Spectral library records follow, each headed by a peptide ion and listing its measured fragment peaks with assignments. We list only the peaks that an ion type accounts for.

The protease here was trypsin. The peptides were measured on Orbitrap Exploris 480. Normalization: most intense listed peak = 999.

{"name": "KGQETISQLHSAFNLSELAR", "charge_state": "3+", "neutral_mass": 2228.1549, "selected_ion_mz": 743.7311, "mzs": [101.071, 101.108, 110.071, 175.119, 359.241, 561.800, 575.315, 596.310, 605.315, 613.818, 622.823, 631.830, 640.834, 657.356, 688.400, 726.373, 737.723, 738.055, 771.389, 786.911, 802.443, 872.443, 893.982, 894.477, 949.510, 957.542, 958.508, 967.514, 968.515, 985.532, 1020.548, 1042.533, 1051.042, 1107.581, 1244.640, 1357.721], "intensities": [83, 68, 999, 151, 78, 207, 181, 119, 214, 94, 225, 131, 84, 101, 130, 71, 204, 420, 91, 117, 271, 279, 68, 112, 418, 69, 99, 77, 83, 481, 440, 93, 198, 937, 325, 70], "ion": ["imm. Q", "a_1", "imm. H", "y_1", "y_3", "b_10++", "y_5", "b_11-H2O++", "b_11++", "y_11-H2O++", "y_11++", "b_12-H2O++", "b_12++", "b_6", "y_6", "b_7-H2O", "parent-H2O+++", "parent-NH3+++", "b_14++", "y_14++", "y_7", "b_8", "y_16++", "y_16++ isotope", "y_8", "a_9", "y_17++", "b_9-H2O", "b_9-H2O isotope", "b_9", "y_9", "y_19-NH3++", "y_19++", "y_10", "y_11", "y_12"]}
P(correct): 0.90

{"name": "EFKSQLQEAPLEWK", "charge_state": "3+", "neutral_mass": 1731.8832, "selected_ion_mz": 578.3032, "mzs": [101.071, 102.055, 120.081, 129.102, 147.112, 159.092, 183.149, 211.144, 249.123, 258.109, 333.192, 336.689, 340.186, 444.224, 462.234, 491.264, 575.317, 602.291, 620.301, 672.371, 715.376, 733.389, 743.408, 854.441, 872.451, 983.484], "intensities": [538, 323, 288, 597, 183, 116, 143, 140, 174, 118, 554, 456, 390, 170, 164, 96, 146, 512, 96, 999, 255, 107, 353, 104, 367, 175], "ion": ["imm. Q", "a_1", "imm. F", "y_1-H2O", "y_1", "imm. W", "internal PL-CO", "internal PL", "a_2", "internal QE", "y_2", "y_5++", "internal PLE", "y_3-H2O", "y_3", "internal FKSQ", "y_4", "b_5-H2O", "b_5", "y_5", "b_6-H2O", "b_6", "y_6", "y_7-H2O", "y_7", "y_8-NH3"]}
P(correct): 0.99

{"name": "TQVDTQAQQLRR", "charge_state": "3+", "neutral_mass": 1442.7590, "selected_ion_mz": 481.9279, "mzs": [101.071, 112.087, 175.119, 202.120, 212.102, 215.104, 230.113, 386.232, 427.277, 441.746, 450.263, 492.274, 500.785, 549.289, 549.788, 555.336, 558.298, 598.826, 599.326, 607.833, 663.349, 671.859, 683.394, 754.431, 882.488, 1098.554], "intensities": [85, 45, 161, 42, 63, 30, 393, 58, 24, 28, 68, 33, 595, 31, 41, 49, 477, 30, 46, 999, 246, 90, 51, 116, 30, 24], "ion": ["imm. Q", "imm. R-NH3", "y_1", "a_2", "b_2-H2O", "internal VD", "b_2", "y_6++", "y_3-NH3", "y_7-NH3++", "y_7++", "y_8-NH3++", "y_8++", "y_9-H2O++", "y_9-NH3++", "y_4-NH3", "y_9++", "y_10-H2O++", "y_10-NH3++", "y_10++", "y_11-NH3++", "y_11++", "y_5-NH3", "y_6-NH3", "y_7-NH3", "y_9-NH3"]}
P(correct): 0.99

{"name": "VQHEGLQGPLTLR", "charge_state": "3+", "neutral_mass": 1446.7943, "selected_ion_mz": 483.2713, "mzs": [101.071, 110.072, 127.087, 155.082, 175.119, 267.109, 288.204, 300.196, 383.732, 389.249, 502.336, 551.255, 599.389, 636.346, 656.409, 664.336, 767.443], "intensities": [643, 373, 204, 148, 442, 157, 183, 323, 155, 614, 530, 321, 730, 179, 999, 263, 239], "ion": ["imm. Q", "imm. H", "internal GP-CO", "internal GP", "y_1", "internal HE", "y_2", "y_5++", "y_7-H2O++", "y_3", "y_4", "b_5", "y_5", "a_6", "y_6", "b_6", "y_7-NH3"]}
P(correct): 0.99

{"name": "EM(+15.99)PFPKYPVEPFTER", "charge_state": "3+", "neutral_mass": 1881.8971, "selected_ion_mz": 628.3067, "mzs": [102.055, 120.081, 136.075, 169.134, 175.119, 197.128, 213.087, 217.133, 226.155, 245.128, 259.074, 277.085, 325.168, 389.218, 405.209, 487.752, 552.275, 569.280, 585.337, 632.302, 633.336, 649.330, 681.855, 714.381, 760.364, 778.373, 877.442, 891.405, 974.492, 1137.556, 1362.700], "intensities": [211, 130, 209, 111, 173, 70, 232, 454, 583, 174, 365, 267, 225, 285, 136, 75, 160, 102, 60, 61, 198, 999, 194, 128, 99, 334, 128, 130, 979, 356, 121], "ion": ["a_1", "imm. F", "imm. Y", "internal PV-CO", "y_1", "internal PV", "b_2-CH4SO", "internal PF-CO", "internal PK", "internal PF", "b_2-H2O", "b_2", "y_5++", "internal PKY", "y_3", "y_8++", "y_4", "y_9++", "internal PKYPV", "y_5-NH3", "internal PFPKY", "y_5", "y_11++", "internal PKYPVE", "y_6-H2O", "y_6", "y_7", "b_7-H2O", "y_8", "y_9", "y_11"]}
P(correct): 0.99